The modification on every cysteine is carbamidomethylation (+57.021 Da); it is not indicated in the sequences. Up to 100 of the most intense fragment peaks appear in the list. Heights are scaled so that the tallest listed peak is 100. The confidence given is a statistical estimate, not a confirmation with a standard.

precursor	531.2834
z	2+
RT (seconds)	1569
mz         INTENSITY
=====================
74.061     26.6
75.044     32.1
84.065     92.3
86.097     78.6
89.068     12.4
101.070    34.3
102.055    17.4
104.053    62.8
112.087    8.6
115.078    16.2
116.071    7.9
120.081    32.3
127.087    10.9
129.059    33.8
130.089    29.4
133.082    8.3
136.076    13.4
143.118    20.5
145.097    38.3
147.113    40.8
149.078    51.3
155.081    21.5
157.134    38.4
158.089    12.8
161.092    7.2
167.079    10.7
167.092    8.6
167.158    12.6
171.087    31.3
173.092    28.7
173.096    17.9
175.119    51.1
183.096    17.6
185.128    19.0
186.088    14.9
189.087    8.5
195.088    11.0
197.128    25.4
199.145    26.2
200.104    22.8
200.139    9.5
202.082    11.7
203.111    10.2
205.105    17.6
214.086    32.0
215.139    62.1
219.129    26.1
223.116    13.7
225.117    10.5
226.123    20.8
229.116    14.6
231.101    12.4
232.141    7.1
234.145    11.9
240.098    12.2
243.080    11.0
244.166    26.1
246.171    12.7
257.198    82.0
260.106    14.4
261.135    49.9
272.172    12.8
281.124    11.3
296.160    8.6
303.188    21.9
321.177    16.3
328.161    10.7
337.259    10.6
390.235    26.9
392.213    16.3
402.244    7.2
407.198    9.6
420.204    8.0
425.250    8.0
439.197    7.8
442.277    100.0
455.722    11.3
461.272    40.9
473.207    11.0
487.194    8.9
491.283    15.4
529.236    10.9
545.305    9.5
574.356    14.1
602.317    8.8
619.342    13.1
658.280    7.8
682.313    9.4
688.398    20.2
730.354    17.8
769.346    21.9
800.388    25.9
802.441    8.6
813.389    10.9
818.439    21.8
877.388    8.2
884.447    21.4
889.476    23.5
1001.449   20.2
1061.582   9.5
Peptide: ATSNNIASGVK, probability 0.99
Calculated monoisotopic mass: 1060.5513 Da; Bonds covered: 7 of 10; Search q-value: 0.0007; Source protein: Uncharacterized protein (LOC112281944, A9RJU4); Neutral mass: 1060.552 Da; Order taken from the database: A1-T2, S8-V10
Peak assignments:
| m/z | ion |
|---|---|
| 74.061 | imm. T |
| 86.097 | imm. L/I |
| 145.097 | a_2 |
| 147.113 | y_1 |
| 155.081 | b_2-H2O |
| 173.092 | b_2 |
| 390.235 | y_4 |
| 461.272 | y_5 |
| 574.356 | y_6 |
| 688.398 | y_7 |
| 802.441 | y_8 |
| 889.476 | y_9 |

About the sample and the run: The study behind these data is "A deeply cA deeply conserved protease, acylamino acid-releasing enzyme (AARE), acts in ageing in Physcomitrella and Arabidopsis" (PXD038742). Conditions of this sample: organism: Physcomitrella patens. Enzyme used for proteolysis: trypsin. MS used: Q Exactive.